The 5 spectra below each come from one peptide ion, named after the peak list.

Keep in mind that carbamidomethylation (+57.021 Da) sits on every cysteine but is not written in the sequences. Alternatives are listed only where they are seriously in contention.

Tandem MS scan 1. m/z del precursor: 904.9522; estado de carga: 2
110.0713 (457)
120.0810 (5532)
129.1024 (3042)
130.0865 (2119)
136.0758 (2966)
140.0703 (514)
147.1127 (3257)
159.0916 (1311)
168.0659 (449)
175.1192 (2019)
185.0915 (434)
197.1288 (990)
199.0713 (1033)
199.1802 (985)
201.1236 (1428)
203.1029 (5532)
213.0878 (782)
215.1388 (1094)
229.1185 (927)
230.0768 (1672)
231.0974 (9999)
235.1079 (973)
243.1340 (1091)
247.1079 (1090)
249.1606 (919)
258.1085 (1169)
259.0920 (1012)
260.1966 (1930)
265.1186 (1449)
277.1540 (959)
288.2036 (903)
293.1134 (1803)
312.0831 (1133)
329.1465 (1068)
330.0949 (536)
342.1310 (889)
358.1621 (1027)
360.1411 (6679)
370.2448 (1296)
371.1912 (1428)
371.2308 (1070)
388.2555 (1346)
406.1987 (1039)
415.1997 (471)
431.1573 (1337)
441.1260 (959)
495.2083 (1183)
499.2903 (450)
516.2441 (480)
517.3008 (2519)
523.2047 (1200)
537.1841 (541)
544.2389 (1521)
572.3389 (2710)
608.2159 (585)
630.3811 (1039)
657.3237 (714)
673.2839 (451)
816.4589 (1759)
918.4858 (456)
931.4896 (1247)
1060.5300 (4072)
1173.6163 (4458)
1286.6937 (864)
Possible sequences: {"TEEYLIEDWLEQLK": 0.99}
PTMs: none
Precursor error: +1.0 ppm
Matched intensity: 73%
Peak labels:
110.0713 (457) [n/a]
120.0810 (5532) [n/a]
129.1024 (3042) [y(1)-H2O+]
130.0865 (2119) [y(1)-NH3+]
136.0758 (2966) [imm Y]
140.0703 (514) [n/a]
147.1127 (3257) [y(1)+]
159.0916 (1311) [imm W]
168.0659 (449) [n/a]
175.1192 (2019) [n/a]
185.0915 (434) [n/a]
197.1288 (990) [n/a]
199.0713 (1033) [n/a]
199.1802 (985) [n/a]
201.1236 (1428) [n/a]
203.1029 (5532) [a(2)+]
213.0878 (782) [b(2)-H2O+]
215.1388 (1094) [IE-CO internal]
229.1185 (927) [n/a]
230.0768 (1672) [n/a]
231.0974 (9999) [b(2)+]
235.1079 (973) [n/a]
243.1340 (1091) [IE internal]
247.1079 (1090) [n/a]
249.1606 (919) [YL-CO internal]
258.1085 (1169) [EQ internal]
259.0920 (1012) [EE internal]
260.1966 (1930) [y(2)+]
265.1186 (1449) [EY-CO internal]
277.1540 (959) [YL internal]
288.2036 (903) [n/a]
293.1134 (1803) [EY internal]
312.0831 (1133) [n/a]
329.1465 (1068) [n/a]
330.0949 (536) [n/a]
342.1310 (889) [b(3)-H2O+]
358.1621 (1027) [IED internal]
360.1411 (6679) [b(3)+]
370.2448 (1296) [y(3)-H2O+]
371.1912 (1428) [LEQ internal]
371.2308 (1070) [y(3)-NH3+]
388.2555 (1346) [y(3)+]
406.1987 (1039) [EYL internal]
415.1997 (471) [DWL internal]
431.1573 (1337) [EDW internal]
441.1260 (959) [n/a]
495.2083 (1183) [a(4)+]
499.2903 (450) [y(4)-H2O+]
516.2441 (480) [n/a]
517.3008 (2519) [y(4)+]
523.2047 (1200) [b(4)+]
537.1841 (541) [n/a]
544.2389 (1521) [IEDW internal]
572.3389 (2710) [n/a]
608.2159 (585) [n/a]
630.3811 (1039) [y(5)+]
657.3237 (714) [n/a]
673.2839 (451) [n/a]
816.4589 (1759) [y(6)+]
918.4858 (456) [n/a]
931.4896 (1247) [y(7)+]
1060.5300 (4072) [y(8)+]
1173.6163 (4458) [y(9)+]
1286.6937 (864) [y(10)+]

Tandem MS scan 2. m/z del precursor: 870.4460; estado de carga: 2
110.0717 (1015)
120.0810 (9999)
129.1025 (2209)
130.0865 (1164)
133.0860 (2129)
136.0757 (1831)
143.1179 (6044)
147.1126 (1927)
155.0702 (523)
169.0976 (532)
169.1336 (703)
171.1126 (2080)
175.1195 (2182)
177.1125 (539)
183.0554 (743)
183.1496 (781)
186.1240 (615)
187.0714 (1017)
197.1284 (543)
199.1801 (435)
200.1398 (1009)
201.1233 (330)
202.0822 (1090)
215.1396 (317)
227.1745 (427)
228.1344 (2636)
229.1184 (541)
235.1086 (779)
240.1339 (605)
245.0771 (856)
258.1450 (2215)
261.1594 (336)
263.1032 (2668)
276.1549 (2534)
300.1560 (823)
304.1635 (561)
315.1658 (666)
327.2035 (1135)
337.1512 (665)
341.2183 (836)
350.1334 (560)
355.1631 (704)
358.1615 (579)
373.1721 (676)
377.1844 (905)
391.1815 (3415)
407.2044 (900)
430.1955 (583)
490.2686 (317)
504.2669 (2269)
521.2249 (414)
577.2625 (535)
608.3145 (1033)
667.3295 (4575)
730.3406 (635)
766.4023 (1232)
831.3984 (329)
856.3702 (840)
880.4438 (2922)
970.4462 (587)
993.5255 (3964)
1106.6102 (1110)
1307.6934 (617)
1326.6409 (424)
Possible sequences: {"GIFDSNIINVYLDEK": 0.99}
PTMs: none
Precursor error: -0.2 ppm
Matched intensity: 78%
Source protein: Glutathione S-transferase GST omega1 (SFRICE010915.2, A0A2H1WH63)
Residues: 77-91
Peak labels:
110.0717 (1015) [n/a]
120.0810 (9999) [imm F]
129.1025 (2209) [y(1)-H2O+]
130.0865 (1164) [y(1)-NH3+]
133.0860 (2129) [n/a]
136.0757 (1831) [imm Y]
143.1179 (6044) [a(2)+]
147.1126 (1927) [y(1)+]
155.0702 (523) [n/a]
169.0976 (532) [n/a]
169.1336 (703) [n/a]
171.1126 (2080) [b(2)+]
175.1195 (2182) [n/a]
177.1125 (539) [n/a]
183.0554 (743) [n/a]
183.1496 (781) [n/a]
186.1240 (615) [n/a]
187.0714 (1017) [n/a]
197.1284 (543) [n/a]
199.1801 (435) [II-CO internal]
200.1398 (1009) [NI-CO internal]
201.1233 (330) [LD-CO internal]
202.0822 (1090) [SN internal]
215.1396 (317) [n/a]
227.1745 (427) [II internal]
228.1344 (2636) [NI internal]
229.1184 (541) [LD internal]
235.1086 (779) [FD-CO internal]
240.1339 (605) [n/a]
245.0771 (856) [DE internal]
258.1450 (2215) [y(2)-H2O+]
261.1594 (336) [IF internal]
263.1032 (2668) [FD internal]
276.1549 (2534) [y(2)+]
300.1560 (823) [n/a]
304.1635 (561) [n/a]
315.1658 (666) [SNI internal]
327.2035 (1135) [INV internal]
337.1512 (665) [n/a]
341.2183 (836) [NII internal]
350.1334 (560) [FDS internal]
355.1631 (704) [n/a]
358.1615 (579) [LDE internal]
373.1721 (676) [y(3)-H2O+]
377.1844 (905) [NVY internal]
391.1815 (3415) [y(3)+]
407.2044 (900) [n/a]
430.1955 (583) [DSNI internal]
490.2686 (317) [INVY internal]
504.2669 (2269) [y(4)+]
521.2249 (414) [YLDE internal]
577.2625 (535) [n/a]
608.3145 (1033) [n/a]
667.3295 (4575) [y(5)+]
730.3406 (635) [b(7)-NH3+]
766.4023 (1232) [y(6)+]
831.3984 (329) [n/a]
856.3702 (840) [n/a]
880.4438 (2922) [y(7)+]
970.4462 (587) [n/a]
993.5255 (3964) [y(8)+]
1106.6102 (1110) [y(9)+]
1307.6934 (617) [y(11)+]
1326.6409 (424) [n/a]

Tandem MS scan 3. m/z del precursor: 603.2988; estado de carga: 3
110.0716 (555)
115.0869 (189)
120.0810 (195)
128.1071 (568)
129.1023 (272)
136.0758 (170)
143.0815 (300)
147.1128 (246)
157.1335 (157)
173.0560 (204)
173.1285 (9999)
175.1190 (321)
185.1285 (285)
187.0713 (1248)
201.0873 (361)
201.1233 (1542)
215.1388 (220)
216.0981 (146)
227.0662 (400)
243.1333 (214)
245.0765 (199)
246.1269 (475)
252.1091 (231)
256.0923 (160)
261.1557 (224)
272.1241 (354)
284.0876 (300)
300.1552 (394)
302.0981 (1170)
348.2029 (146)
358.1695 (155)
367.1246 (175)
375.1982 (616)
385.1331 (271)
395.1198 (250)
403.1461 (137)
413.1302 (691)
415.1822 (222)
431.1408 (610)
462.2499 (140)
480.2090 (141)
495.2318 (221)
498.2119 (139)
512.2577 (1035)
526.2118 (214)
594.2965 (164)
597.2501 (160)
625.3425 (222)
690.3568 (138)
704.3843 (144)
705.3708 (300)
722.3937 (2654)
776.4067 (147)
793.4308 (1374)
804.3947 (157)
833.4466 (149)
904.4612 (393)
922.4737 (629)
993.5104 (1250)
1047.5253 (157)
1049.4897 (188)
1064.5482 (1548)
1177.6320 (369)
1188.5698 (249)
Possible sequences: {"SIEDGEIAAEAPLHNGGK": 0.99}
PTMs: none
Precursor error: -0.1 ppm
Matched intensity: 85%
Peak labels:
110.0716 (555) [imm H]
115.0869 (189) [AA-CO internal]
120.0810 (195) [n/a]
128.1071 (568) [n/a]
129.1023 (272) [y(1)-H2O+]
136.0758 (170) [n/a]
143.0815 (300) [AA internal]
147.1128 (246) [y(1)+]
157.1335 (157) [IA-CO internal]
173.0560 (204) [DG internal]
173.1285 (9999) [a(2)+]
175.1190 (321) [n/a]
185.1285 (285) [IA internal]
187.0713 (1248) [GE internal]
201.0873 (361) [AE internal]
201.1233 (1542) [b(2)+]
215.1388 (220) [IE-CO internal]
216.0981 (146) [n/a]
227.0662 (400) [ED-H2O internal]
243.1333 (214) [IE internal]
245.0765 (199) [ED internal]
246.1269 (475) [n/a]
252.1091 (231) [HN internal]
256.0923 (160) [n/a]
261.1557 (224) [y(3)+]
272.1241 (354) [AAE internal]
284.0876 (300) [EDG-H2O internal]
300.1552 (394) [GEI internal]
302.0981 (1170) [EDG internal]
348.2029 (146) [PLH internal]
358.1695 (155) [y(4)-NH3+]
367.1246 (175) [n/a]
375.1982 (616) [y(4)+]
385.1331 (271) [n/a]
395.1198 (250) [n/a]
403.1461 (137) [n/a]
413.1302 (691) [n/a]
415.1822 (222) [IEDG internal]
431.1408 (610) [EDGE internal]
462.2499 (140) [n/a]
480.2090 (141) [n/a]
495.2318 (221) [y(5)-NH3+]
498.2119 (139) [n/a]
512.2577 (1035) [y(5)+]
526.2118 (214) [n/a]
594.2965 (164) [n/a]
597.2501 (160) [n/a]
625.3425 (222) [y(6)+]
690.3568 (138) [n/a]
704.3843 (144) [n/a]
705.3708 (300) [y(7)-NH3+]
722.3937 (2654) [y(7)+]
776.4067 (147) [y(8)-NH3+]
793.4308 (1374) [y(8)+]
804.3947 (157) [n/a]
833.4466 (149) [n/a]
904.4612 (393) [y(9)-H2O+]
922.4737 (629) [y(9)+]
993.5104 (1250) [y(10)+]
1047.5253 (157) [y(11)-NH3+]
1049.4897 (188) [n/a]
1064.5482 (1548) [y(11)+]
1177.6320 (369) [y(12)+]
1188.5698 (249) [n/a]

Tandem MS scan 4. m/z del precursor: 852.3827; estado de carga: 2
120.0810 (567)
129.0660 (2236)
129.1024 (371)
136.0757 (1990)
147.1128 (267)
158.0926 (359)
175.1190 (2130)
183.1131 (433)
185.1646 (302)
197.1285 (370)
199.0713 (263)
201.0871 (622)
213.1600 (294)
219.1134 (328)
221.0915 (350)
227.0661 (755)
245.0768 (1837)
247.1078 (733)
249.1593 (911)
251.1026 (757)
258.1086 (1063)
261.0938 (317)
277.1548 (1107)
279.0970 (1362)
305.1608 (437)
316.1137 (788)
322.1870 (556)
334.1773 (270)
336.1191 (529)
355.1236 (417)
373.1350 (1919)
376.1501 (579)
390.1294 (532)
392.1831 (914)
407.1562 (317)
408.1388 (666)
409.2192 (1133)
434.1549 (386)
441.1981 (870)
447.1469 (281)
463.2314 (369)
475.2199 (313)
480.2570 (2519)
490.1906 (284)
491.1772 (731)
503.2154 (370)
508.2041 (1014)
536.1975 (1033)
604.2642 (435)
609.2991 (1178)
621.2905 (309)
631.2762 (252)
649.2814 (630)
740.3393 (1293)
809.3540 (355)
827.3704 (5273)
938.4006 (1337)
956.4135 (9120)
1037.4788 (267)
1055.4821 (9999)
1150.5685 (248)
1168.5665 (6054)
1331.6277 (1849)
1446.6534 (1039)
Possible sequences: {"GAEDYLVESMEASFR": 0.99}
PTMs: none
Precursor error: -0.0 ppm
Matched intensity: 88%
Peak labels:
120.0810 (567) [imm F]
129.0660 (2236) [b(2)+]
129.1024 (371) [n/a]
136.0757 (1990) [imm Y]
147.1128 (267) [n/a]
158.0926 (359) [y(1)-NH3+]
175.1190 (2130) [y(1)+]
183.1131 (433) [n/a]
185.1646 (302) [LV-CO internal]
197.1285 (370) [n/a]
199.0713 (263) [n/a]
201.0871 (622) [AE internal]
213.1600 (294) [LV internal]
219.1134 (328) [n/a]
221.0915 (350) [n/a]
227.0661 (755) [ED-H2O internal]
245.0768 (1837) [ED internal]
247.1078 (733) [n/a]
249.1593 (911) [YL-CO internal]
251.1026 (757) [DY-CO internal]
258.1086 (1063) [b(3)+]
261.0938 (317) [n/a]
277.1548 (1107) [YL internal]
279.0970 (1362) [DY internal]
305.1608 (437) [y(2)-NH3+]
316.1137 (788) [AED internal]
322.1870 (556) [y(2)+]
334.1773 (270) [n/a]
336.1191 (529) [n/a]
355.1236 (417) [b(4)-H2O+]
373.1350 (1919) [b(4)+]
376.1501 (579) [n/a]
390.1294 (532) [EDY-H2O internal]
392.1831 (914) [DYL internal]
407.1562 (317) [n/a]
408.1388 (666) [EDY internal]
409.2192 (1133) [y(3)+]
434.1549 (386) [n/a]
441.1981 (870) [n/a]
447.1469 (281) [n/a]
463.2314 (369) [y(4)-NH3+]
475.2199 (313) [n/a]
480.2570 (2519) [y(4)+]
490.1906 (284) [n/a]
491.1772 (731) [n/a]
503.2154 (370) [n/a]
508.2041 (1014) [a(5)+]
536.1975 (1033) [b(5)+]
604.2642 (435) [n/a]
609.2991 (1178) [y(5)+]
621.2905 (309) [a(6)+]
631.2762 (252) [b(6)-H2O+]
649.2814 (630) [b(6)+]
740.3393 (1293) [y(6)+]
809.3540 (355) [y(7)-H2O+]
827.3704 (5273) [y(7)+]
938.4006 (1337) [y(8)-H2O+]
956.4135 (9120) [y(8)+]
1037.4788 (267) [y(9)-H2O+]
1055.4821 (9999) [y(9)+]
1150.5685 (248) [n/a]
1168.5665 (6054) [y(10)+]
1331.6277 (1849) [y(11)+]
1446.6534 (1039) [y(12)+]

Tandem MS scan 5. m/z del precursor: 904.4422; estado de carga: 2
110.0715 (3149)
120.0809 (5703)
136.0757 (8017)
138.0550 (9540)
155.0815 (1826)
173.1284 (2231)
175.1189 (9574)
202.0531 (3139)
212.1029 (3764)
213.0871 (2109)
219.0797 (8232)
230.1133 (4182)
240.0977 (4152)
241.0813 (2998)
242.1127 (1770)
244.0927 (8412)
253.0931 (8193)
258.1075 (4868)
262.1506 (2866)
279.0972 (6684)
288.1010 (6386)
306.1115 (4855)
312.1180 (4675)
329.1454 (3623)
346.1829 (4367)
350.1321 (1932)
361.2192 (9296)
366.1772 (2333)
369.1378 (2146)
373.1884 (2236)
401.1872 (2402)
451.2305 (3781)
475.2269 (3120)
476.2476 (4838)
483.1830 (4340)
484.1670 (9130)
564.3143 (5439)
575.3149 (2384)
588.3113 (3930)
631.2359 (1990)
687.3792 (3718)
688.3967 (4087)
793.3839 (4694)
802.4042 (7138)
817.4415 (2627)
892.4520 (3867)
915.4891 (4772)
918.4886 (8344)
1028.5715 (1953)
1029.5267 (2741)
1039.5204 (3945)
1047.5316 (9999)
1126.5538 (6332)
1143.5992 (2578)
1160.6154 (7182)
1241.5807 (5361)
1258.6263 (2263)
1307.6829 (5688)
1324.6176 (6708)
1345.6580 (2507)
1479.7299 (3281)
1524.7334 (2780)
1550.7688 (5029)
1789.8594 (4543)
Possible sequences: {"QEAGDFLETELVDVSR": 0.99}
PTMs: none
Precursor error: +3.5 ppm
Matched intensity: 47%
Peak labels:
110.0715 (3149) [n/a]
120.0809 (5703) [imm F]
136.0757 (8017) [n/a]
138.0550 (9540) [n/a]
155.0815 (1826) [n/a]
173.1284 (2231) [n/a]
175.1189 (9574) [y(1)+]
202.0531 (3139) [n/a]
212.1029 (3764) [n/a]
213.0871 (2109) [n/a]
219.0797 (8232) [n/a]
230.1133 (4182) [a(2)+]
240.0977 (4152) [b(2)-H2O+]
241.0813 (2998) [b(2)-NH3+]
242.1127 (1770) [n/a]
244.0927 (8412) [AGD internal]
253.0931 (8193) [n/a]
258.1075 (4868) [b(2)+]
262.1506 (2866) [y(2)+]
279.0972 (6684) [n/a]
288.1010 (6386) [n/a]
306.1115 (4855) [n/a]
312.1180 (4675) [b(3)-NH3+]
329.1454 (3623) [b(3)+]
346.1829 (4367) [n/a]
350.1321 (1932) [n/a]
361.2192 (9296) [y(3)+]
366.1772 (2333) [n/a]
369.1378 (2146) [b(4)-NH3+]
373.1884 (2236) [n/a]
401.1872 (2402) [n/a]
451.2305 (3781) [y(8)-NH3++]
475.2269 (3120) [n/a]
476.2476 (4838) [y(4)+]
483.1830 (4340) [b(5)-H2O+]
484.1670 (9130) [b(5)-NH3+]
564.3143 (5439) [n/a]
575.3149 (2384) [y(5)+]
588.3113 (3930) [n/a]
631.2359 (1990) [b(6)-NH3+]
687.3792 (3718) [n/a]
688.3967 (4087) [y(6)+]
793.3839 (4694) [n/a]
802.4042 (7138) [n/a]
817.4415 (2627) [y(7)+]
892.4520 (3867) [n/a]
915.4891 (4772) [n/a]
918.4886 (8344) [y(8)+]
1028.5715 (1953) [n/a]
1029.5267 (2741) [y(9)-H2O+]
1039.5204 (3945) [n/a]
1047.5316 (9999) [y(9)+]
1126.5538 (6332) [n/a]
1143.5992 (2578) [y(10)-NH3+]
1160.6154 (7182) [y(10)+]
1241.5807 (5361) [n/a]
1258.6263 (2263) [n/a]
1307.6829 (5688) [y(11)+]
1324.6176 (6708) [n/a]
1345.6580 (2507) [n/a]
1479.7299 (3281) [y(13)+]
1524.7334 (2780) [n/a]
1550.7688 (5029) [y(14)+]
1789.8594 (4543) [n/a]

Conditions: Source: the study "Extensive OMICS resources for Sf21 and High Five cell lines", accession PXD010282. Species listed for the study: Spodoptera frugiperda and Trichoplusia ni. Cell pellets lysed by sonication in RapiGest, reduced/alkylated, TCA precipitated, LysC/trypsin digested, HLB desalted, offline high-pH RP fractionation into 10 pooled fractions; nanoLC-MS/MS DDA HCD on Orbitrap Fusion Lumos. The proteins underwent trypsin digestion. Multiply charged fragments may be listed at their singly charged m/z, since the data were charge-deconvoluted.